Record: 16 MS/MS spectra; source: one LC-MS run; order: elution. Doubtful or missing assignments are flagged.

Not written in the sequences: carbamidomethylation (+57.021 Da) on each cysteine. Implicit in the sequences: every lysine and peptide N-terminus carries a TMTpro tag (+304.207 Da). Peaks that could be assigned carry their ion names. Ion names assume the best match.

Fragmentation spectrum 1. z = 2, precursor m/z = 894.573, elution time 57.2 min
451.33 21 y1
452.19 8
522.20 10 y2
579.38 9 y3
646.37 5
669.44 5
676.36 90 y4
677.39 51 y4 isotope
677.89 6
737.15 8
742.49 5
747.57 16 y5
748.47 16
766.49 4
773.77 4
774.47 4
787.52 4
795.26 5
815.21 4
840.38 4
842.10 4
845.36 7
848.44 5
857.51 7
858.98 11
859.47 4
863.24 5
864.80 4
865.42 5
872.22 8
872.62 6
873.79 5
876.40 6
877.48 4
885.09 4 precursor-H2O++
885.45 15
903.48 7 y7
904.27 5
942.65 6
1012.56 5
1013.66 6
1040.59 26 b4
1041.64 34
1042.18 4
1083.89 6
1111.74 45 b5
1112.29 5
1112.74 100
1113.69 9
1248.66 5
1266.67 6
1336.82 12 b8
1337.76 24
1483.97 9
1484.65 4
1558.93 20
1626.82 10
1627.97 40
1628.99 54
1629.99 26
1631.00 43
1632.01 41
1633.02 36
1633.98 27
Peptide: FKGVAPGAK as its M+1 isotope
P(correct): 99%
Modified residues: only the fixed ones
Formula: C65[13C]21H142N14[15N]6O19
Bonds covered: 6 of 8
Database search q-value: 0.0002
Residues whose order the peaks leave open: F1-K2, G3-V4

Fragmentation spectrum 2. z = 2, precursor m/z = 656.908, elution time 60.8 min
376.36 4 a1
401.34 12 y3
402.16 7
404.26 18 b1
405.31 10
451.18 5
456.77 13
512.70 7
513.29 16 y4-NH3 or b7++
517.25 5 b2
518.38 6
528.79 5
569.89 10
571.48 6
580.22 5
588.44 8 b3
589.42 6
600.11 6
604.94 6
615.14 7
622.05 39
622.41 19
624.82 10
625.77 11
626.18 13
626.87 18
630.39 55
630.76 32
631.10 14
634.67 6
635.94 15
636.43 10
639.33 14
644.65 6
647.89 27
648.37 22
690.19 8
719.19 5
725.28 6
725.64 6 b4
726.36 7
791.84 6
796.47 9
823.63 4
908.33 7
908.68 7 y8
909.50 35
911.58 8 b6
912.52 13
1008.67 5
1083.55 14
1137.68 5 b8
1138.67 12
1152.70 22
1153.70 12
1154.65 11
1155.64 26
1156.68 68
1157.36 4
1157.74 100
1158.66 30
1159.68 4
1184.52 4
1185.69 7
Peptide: VLAHGELLR as its M+1 isotope
P(correct): 75%

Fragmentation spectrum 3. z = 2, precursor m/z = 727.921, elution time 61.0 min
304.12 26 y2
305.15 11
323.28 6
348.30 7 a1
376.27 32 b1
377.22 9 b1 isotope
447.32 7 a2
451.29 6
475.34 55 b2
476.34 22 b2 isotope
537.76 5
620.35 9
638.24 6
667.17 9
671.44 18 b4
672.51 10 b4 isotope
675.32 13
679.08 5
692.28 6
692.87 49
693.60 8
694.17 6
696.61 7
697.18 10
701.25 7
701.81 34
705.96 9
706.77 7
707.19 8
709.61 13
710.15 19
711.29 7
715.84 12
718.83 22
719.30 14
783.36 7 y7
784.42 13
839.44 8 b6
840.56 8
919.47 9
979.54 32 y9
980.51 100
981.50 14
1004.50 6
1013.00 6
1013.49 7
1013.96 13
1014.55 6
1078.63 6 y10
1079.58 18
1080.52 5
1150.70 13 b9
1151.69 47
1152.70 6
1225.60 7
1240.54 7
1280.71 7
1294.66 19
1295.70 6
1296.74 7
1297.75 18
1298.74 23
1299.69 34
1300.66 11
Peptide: AVPVPAPVDER as its M+1 isotope
P(correct): 98%
Modified residues: only the fixed ones
Formula: C59[13C]7H109N15[15N]2O19
Bonds covered: 5 of 10
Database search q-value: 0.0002
Protein's organism: Streptomyces formicae
Residues whose order the peaks leave open: P3-V4, P5-A6, P7-D9, E10-R11

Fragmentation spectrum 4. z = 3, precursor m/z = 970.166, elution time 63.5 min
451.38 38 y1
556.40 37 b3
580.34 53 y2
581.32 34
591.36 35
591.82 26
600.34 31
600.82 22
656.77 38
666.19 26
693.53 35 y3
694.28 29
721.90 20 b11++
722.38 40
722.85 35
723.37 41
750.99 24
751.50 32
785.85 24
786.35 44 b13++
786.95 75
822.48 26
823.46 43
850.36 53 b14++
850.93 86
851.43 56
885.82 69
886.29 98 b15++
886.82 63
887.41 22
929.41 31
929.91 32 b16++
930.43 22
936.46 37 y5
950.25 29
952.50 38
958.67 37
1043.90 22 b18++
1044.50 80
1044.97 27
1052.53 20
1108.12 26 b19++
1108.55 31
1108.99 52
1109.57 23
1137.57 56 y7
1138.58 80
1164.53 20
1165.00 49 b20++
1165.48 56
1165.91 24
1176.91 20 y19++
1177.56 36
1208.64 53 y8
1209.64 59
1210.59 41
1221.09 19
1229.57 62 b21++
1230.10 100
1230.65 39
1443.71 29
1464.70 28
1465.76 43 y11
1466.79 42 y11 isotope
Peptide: GGHPLDTDTMIGAQ[+0.9840]ASNDQLEK as its M+1 isotope
P(correct): 45%
Competing matches: GGHPLDTDTMIGAQASNDQLEK as its M+2 isotope (20%); GGHPLDTDTMIGAQASN[+0.9840]DQLEK as its M+1 isotope (15%)
The extra dalton could be deamidation or an isotope peak.
Protein's organism: Streptomyces formicae

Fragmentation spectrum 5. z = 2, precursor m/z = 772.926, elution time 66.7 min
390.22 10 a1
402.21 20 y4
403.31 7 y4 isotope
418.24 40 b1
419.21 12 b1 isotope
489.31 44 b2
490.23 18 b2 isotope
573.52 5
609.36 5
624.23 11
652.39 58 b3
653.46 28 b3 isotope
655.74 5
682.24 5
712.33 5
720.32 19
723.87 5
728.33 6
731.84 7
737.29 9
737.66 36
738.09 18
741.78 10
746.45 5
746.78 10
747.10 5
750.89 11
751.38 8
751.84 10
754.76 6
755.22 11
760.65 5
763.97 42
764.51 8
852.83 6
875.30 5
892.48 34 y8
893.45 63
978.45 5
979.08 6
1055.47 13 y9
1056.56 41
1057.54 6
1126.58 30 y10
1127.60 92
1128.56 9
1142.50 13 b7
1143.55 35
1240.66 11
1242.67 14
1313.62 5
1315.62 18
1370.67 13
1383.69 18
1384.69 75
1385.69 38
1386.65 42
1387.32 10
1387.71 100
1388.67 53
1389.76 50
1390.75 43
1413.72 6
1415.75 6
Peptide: LAYPTYEVGAR as its M+1 isotope
P(correct): 55%

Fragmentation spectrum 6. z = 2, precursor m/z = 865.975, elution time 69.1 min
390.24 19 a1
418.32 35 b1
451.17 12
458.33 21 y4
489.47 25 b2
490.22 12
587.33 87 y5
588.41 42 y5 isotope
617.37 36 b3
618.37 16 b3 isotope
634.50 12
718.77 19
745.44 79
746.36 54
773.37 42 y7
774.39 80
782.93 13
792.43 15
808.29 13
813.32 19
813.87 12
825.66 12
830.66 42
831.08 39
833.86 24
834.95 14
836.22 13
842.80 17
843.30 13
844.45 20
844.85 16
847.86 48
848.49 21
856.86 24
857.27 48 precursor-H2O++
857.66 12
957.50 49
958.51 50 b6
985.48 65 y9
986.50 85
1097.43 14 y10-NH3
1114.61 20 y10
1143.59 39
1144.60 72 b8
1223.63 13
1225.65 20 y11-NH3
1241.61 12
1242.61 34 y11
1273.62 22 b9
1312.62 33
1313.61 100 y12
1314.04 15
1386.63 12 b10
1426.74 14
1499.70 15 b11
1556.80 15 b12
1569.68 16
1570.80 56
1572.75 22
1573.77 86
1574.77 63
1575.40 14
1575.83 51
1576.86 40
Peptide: LAQQ[+0.9840]PDADELLGR
P(correct): 90%
Modified residues: deamidation on Q4
Formula: C68[13C]7H124N18[15N]2O26
Bonds covered: 10 of 12
Protein's organism: Streptomyces formicae
Residues whose order the peaks leave open: P5-D6, A7-D8

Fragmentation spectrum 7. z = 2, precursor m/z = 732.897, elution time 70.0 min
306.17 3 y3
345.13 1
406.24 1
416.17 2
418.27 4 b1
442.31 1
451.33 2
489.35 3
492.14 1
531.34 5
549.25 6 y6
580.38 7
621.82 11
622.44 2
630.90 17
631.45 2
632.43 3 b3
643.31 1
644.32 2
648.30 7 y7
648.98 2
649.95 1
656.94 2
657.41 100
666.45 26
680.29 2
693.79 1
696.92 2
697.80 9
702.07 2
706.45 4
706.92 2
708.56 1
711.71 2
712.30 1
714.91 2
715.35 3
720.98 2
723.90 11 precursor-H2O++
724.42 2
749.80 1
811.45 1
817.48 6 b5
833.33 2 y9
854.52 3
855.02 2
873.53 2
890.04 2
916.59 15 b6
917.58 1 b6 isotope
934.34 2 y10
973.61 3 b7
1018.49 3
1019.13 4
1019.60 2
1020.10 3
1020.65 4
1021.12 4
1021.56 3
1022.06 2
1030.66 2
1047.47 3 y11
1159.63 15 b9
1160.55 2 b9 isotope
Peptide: LLTGQVGGETAD
P(correct): 99%
Modified residues: only the fixed ones
Formula: C56[13C]7H106N14[15N]2O23
Bonds covered: 7 of 11
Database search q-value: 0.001
Protein's organism: Streptomyces formicae
Residues whose order the peaks leave open: G4-Q5, G8-E9, T10-D12

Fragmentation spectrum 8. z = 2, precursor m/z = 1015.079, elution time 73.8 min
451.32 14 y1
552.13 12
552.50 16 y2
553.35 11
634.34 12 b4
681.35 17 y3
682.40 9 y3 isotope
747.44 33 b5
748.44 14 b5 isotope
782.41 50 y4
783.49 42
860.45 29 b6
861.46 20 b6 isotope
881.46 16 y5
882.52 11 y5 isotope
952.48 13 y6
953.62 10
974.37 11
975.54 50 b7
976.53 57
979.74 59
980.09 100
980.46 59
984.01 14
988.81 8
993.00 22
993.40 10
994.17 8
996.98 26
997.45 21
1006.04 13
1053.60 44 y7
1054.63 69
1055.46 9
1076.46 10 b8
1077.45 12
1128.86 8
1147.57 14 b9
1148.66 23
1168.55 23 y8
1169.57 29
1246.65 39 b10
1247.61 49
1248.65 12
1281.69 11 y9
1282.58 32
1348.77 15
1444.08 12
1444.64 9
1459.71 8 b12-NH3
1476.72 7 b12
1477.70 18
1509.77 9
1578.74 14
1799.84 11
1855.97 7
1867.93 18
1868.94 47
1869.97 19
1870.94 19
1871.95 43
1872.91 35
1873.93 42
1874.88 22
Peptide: GGTNILDTAVTETK as its M+1 isotope
P(correct): 90%
Competing matches: GGTN[+0.9840]ILDTAVTETK (5%)
The extra dalton could be deamidation or an isotope peak.
Modified residues: only the fixed ones
Formula: C75[13C]14H152N18[15N]4O30
Bonds covered: 10 of 13
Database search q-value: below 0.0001
Protein's organism: Streptomyces formicae
Residues whose order the peaks leave open: G1-N4

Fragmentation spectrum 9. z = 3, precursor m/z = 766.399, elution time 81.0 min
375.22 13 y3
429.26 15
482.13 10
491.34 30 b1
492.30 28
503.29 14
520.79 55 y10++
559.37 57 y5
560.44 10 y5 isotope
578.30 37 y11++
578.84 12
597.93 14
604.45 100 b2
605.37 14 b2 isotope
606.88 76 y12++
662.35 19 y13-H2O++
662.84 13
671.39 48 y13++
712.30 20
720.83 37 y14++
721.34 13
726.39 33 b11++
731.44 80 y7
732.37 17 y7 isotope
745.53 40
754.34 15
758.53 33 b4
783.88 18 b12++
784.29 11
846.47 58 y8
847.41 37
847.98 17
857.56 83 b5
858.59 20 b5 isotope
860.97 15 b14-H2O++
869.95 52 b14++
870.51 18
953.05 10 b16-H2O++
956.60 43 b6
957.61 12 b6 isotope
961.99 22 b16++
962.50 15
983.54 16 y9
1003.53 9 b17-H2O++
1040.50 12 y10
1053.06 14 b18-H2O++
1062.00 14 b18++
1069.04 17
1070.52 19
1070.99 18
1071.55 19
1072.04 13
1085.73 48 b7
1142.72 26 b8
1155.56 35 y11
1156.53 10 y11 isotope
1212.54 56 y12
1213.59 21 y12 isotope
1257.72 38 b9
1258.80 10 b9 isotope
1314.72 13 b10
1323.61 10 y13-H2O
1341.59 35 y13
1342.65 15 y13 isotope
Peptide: WLPGVVEGN[+0.9840]GHDGDAITVR
P(correct): 99%
Modified residues: deamidation on N9
Formula: C95[13C]7H158N26[15N]2O32
Bonds covered: 14 of 18
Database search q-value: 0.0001
Residues whose order the peaks leave open: P3-G4, G13-D14, A15-I16, T17-V18

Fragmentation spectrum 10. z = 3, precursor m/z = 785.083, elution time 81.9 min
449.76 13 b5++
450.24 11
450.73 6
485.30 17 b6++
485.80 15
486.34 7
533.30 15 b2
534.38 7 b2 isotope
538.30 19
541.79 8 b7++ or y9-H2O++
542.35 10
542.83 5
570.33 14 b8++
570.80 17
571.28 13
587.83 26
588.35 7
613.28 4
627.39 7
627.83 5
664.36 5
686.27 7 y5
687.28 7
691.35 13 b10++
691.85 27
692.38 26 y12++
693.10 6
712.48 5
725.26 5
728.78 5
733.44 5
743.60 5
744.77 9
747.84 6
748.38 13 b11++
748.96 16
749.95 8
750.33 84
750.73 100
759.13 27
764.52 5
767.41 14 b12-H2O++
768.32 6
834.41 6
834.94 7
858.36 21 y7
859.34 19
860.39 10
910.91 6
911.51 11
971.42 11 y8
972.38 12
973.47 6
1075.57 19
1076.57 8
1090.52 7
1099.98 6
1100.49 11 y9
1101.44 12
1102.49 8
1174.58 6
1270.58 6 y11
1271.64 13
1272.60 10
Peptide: LDLHDALGLELGDCHTIR as its M+1 isotope
P(correct): 99%
Modified residues: only the fixed ones
Formula: C95[13C]7H167N27[15N]2O32S
Bonds covered: 9 of 17
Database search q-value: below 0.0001
Protein's organism: Streptomyces formicae
Residues whose order the peaks leave open: L1-D2, L3-D5, G12-D13, C14-R18

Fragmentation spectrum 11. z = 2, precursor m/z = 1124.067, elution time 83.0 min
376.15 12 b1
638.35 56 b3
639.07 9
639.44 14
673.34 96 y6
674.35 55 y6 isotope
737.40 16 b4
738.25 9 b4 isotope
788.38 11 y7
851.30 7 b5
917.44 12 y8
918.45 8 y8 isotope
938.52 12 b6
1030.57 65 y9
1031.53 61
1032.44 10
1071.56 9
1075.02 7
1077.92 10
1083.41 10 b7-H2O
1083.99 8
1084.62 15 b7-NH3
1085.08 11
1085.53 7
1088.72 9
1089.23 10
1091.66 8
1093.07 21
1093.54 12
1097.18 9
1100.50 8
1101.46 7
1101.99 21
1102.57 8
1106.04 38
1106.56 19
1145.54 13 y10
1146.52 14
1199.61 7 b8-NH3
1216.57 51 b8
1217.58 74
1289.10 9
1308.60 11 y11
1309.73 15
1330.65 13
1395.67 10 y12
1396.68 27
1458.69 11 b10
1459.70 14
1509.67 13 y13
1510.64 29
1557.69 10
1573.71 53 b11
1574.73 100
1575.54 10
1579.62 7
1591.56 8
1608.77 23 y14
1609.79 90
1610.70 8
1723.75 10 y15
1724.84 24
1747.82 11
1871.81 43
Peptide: AFDVNSYDLEDGNLTIR as its M+1 isotope
P(correct): 95%
Modified residues: only the fixed ones
Formula: C92[13C]7H153N23[15N]2O34
Bonds covered: 11 of 16
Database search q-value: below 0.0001
Protein's organism: Streptomyces formicae
Residues whose order the peaks leave open: G12-R17

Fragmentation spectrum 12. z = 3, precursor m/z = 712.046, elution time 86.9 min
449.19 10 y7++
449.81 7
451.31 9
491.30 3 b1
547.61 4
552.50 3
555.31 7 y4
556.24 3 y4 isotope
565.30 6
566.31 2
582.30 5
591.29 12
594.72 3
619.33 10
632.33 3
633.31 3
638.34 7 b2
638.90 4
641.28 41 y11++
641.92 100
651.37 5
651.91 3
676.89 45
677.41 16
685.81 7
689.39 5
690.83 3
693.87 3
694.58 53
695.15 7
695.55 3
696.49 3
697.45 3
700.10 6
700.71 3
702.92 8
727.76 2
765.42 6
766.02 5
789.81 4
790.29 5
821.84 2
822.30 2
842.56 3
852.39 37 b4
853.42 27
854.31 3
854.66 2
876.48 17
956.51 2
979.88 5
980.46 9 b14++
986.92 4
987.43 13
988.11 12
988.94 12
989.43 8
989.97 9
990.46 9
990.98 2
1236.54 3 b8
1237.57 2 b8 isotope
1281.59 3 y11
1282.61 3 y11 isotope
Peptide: WFVDPTADSVRPPWR as its M+1 isotope
P(correct): 50%

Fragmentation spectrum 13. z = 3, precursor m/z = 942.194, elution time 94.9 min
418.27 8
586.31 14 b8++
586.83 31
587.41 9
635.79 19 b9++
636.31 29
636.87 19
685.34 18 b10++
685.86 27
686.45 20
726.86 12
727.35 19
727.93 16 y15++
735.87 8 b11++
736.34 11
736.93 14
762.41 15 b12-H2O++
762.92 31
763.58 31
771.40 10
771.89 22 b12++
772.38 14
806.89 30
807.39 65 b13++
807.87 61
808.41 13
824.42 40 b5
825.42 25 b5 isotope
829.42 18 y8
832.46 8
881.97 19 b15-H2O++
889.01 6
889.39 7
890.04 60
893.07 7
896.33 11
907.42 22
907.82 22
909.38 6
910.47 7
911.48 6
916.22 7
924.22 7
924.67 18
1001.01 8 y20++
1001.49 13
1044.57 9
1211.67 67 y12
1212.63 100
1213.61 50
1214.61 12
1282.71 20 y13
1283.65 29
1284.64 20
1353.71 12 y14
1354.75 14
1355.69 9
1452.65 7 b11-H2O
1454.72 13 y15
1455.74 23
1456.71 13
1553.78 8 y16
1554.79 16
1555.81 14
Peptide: GTVFDLPHVVTAAPATLAVQGLADR as its M+1 isotope
P(correct): 90%
Modified residues: only the fixed ones
Formula: C121[13C]7H208N32[15N]2O37
Bonds covered: 8 of 24
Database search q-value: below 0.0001
Protein's organism: Streptomyces formicae
Residues whose order the peaks leave open: G1-D5, L6-H8, P14-L17, A18-R25

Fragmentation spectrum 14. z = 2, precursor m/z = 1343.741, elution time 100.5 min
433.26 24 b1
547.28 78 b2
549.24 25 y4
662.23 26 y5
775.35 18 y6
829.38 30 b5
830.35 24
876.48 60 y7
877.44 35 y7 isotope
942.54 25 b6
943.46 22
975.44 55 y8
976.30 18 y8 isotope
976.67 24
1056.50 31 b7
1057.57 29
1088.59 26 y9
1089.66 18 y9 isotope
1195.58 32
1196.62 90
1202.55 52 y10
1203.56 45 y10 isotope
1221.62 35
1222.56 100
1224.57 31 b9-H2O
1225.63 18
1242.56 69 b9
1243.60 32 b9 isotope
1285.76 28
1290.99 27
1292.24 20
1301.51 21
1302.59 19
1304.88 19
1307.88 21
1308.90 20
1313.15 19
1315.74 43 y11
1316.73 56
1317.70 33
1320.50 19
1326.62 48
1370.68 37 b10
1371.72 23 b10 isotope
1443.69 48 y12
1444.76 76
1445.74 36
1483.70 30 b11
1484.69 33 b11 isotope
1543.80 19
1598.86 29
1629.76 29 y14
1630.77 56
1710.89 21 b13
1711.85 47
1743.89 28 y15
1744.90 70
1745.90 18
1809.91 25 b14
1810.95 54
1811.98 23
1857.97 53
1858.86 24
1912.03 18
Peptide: QNPGQLNSVQLNIVTLINMER as its M+1 isotope
P(correct): 40%
Competing matches: QNPGQLNSVQLN[+0.9840]IVTLINMER (35%); QNPGQLNSVQ[+0.9840]LNIVTLINMER (20%)
The extra dalton could be deamidation or an isotope peak.
Protein's organism: Streptomyces formicae

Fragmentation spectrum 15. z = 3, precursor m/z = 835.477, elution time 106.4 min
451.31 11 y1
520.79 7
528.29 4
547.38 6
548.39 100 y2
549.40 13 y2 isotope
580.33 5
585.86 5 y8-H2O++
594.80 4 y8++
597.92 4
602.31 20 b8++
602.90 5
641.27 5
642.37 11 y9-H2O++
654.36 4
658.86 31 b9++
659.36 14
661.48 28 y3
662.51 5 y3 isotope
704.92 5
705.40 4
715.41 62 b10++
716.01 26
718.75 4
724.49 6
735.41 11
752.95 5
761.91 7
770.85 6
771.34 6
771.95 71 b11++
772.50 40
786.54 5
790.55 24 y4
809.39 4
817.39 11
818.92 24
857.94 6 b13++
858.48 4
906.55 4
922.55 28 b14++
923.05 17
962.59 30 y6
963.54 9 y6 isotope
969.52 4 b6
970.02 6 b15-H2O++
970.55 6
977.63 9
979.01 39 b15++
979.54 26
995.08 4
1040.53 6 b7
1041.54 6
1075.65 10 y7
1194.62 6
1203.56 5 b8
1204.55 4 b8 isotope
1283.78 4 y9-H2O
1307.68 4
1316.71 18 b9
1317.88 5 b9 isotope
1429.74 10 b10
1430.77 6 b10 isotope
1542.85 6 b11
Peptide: STFTEVAYLLIN[+0.9840]GELPK
P(correct): 98%
Modified residues: deamidation on N12
Formula: C104[13C]14H188N20[15N]4O34
Bonds covered: 10 of 16
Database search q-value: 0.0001
Protein's organism: Streptomyces formicae
Residues whose order the peaks leave open: S1-V6, N12-G13

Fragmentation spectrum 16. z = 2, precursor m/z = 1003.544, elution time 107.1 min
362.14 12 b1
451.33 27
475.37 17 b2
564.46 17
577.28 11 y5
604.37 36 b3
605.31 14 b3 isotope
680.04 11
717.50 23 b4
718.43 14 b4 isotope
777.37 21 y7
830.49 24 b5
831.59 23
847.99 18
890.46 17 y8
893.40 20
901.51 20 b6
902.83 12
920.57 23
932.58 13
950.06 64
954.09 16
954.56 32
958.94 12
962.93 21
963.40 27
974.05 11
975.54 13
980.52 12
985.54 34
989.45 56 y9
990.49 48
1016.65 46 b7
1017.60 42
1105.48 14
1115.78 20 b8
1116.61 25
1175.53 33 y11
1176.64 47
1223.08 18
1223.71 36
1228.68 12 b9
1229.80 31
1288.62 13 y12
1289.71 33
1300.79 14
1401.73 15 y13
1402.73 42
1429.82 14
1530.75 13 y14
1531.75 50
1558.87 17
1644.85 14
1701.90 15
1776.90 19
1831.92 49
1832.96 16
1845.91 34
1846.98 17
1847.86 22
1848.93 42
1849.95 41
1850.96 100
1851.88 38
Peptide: GIELLADVLAEETGDR as its M+1 isotope
P(correct): 99%
Modified residues: only the fixed ones
Formula: C80[13C]7H146N20[15N]2O31
Bonds covered: 10 of 15
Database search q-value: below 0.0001
Protein's organism: Streptomyces formicae
Residues whose order the peaks leave open: A10-E11, E12-R16

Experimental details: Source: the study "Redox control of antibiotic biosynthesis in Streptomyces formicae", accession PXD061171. Source species: Streptomyces formicae. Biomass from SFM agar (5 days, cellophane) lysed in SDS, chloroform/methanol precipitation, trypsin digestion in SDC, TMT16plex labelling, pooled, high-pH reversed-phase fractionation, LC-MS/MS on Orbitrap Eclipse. The sample: material: whole-cell biomass; medium: SFM agar; time: 5 days growth. Proteins were digested with trypsin. Tandem mass spectra were obtained on Orbitrap Eclipse by means of CID fragmentation. Low-resolution MS/MS; allow 0.5 m/z on fragment masses.